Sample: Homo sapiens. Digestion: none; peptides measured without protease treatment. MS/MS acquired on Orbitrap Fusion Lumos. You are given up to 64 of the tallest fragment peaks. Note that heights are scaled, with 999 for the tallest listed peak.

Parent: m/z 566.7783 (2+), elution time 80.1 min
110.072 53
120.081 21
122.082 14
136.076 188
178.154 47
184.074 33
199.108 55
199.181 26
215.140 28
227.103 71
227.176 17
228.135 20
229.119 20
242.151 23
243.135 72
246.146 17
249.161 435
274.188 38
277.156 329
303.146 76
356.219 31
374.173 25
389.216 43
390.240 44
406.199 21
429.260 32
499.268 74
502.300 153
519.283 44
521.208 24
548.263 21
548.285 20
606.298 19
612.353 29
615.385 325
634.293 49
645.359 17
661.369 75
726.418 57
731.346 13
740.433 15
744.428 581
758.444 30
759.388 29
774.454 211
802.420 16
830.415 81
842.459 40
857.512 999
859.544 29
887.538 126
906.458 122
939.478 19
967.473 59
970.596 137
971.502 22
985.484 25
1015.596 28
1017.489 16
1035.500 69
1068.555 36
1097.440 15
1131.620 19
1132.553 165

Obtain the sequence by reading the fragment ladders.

The precursor's neutral mass is 1131.542 Da, given m/z 566.7783 and charge 2+.

The y ions, taken from the C-terminus, build up from water plus a proton (19.018):
y2 303.146: +284.128 = a gap that could be F + H
y4 499.268: +196.122 = a gap that could be P + V
y5 612.353: +113.085 = L/I
y6 759.388: +147.035 = M(+15.99)
y7 906.458: +147.070 = F
y8 1035.500: +129.042 = E
From the final y ion to the full peptide (MH+): 97.05 = P

From a start of one proton (1.007), the b ions read from the N-terminal end:
b2 227.103: +226.096 = a gap that could be E + P
b3 374.173: +147.070 = F
b4 521.208: +147.035 = M(+15.99)
b5 634.293: +113.085 = L/I
b6 731.346: +97.053 = P
b7 830.415: +99.069 = V
b8 967.473: +137.058 = H
Going from the last b ion to the whole peptide (MH+ minus water): 147.07 = F

PEFM[+15.9949]LPVHF matches; calculated mass 1131.542 Da. The ladders do not distinguish L from I.

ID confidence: confident, 99%
Matched peaks: 303.15 y2, 499.27 y4, 612.35 y5, 759.39 y6, 906.46 y7, 1035.50 y8, 227.10 b2, 374.17 b3, 521.21 b4, 634.29 b5, 731.35 b6, 830.42 b7, 967.47 b8, 842.46 y7-CH4SO, 971.50 y8-CH4SO, 1017.49 y8-H2O, 199.11 a2, 606.30 a5, 802.42 a7, 939.48 a8, 1132.55 prec, 110.07 immonium H, 120.08 immonium F
Likely interfering peptide: YLIELIDRV [z=2] - 274.19 y2, 277.16 b2, 389.22 y3, 390.24 b3, 502.30 y4, 519.28 b4, 615.39 y5, 744.43 y6, 857.51 y7, 970.60 y8